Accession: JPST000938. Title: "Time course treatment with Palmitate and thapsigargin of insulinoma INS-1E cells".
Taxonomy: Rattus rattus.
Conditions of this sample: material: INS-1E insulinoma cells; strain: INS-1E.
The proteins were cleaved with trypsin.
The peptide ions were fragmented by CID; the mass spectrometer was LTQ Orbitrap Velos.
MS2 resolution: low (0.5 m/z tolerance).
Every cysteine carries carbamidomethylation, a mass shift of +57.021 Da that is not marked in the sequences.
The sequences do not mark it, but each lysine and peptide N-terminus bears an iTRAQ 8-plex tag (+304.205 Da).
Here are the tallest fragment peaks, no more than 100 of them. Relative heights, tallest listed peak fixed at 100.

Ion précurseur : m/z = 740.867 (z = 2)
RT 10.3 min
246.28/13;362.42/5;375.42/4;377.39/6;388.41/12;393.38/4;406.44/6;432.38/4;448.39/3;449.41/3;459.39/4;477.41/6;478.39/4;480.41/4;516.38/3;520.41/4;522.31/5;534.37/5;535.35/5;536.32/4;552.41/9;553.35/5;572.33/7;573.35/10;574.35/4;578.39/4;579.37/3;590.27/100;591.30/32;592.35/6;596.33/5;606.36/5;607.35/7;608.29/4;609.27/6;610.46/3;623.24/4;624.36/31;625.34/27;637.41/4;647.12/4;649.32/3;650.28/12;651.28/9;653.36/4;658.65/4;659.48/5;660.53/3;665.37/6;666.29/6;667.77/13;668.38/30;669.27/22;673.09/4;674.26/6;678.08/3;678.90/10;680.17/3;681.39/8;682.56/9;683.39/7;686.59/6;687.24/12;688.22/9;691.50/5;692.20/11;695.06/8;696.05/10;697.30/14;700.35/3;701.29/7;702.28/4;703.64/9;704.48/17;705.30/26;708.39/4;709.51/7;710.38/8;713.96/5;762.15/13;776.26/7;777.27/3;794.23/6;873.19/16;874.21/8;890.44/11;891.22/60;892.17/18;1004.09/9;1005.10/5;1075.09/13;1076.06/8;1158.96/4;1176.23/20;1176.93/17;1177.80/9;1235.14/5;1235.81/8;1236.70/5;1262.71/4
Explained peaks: y2 at 246.28; y4 at 432.38; b2-H2O at 459.39; b2 at 477.41; y6-H2O at 572.33; b3-H2O at 573.35; y6 at 590.27; y7-H2O at 687.24; b4-H2O at 701.29; y7 at 705.30; y8 at 762.15; b5 at 776.26; b5 13C at 777.27; y9 at 890.44; b6 at 891.22; b6 13C at 892.17
Suggested sequence: TANQGN[Deamidated]GTGEAR
Estimated probability: 0.99
Bonds covered: 7 of 11 | Precursor neutral mass: 1479.719 Da | Residues the ladder does not order: T1-A2, G7-T8, G9-E10, A11-R12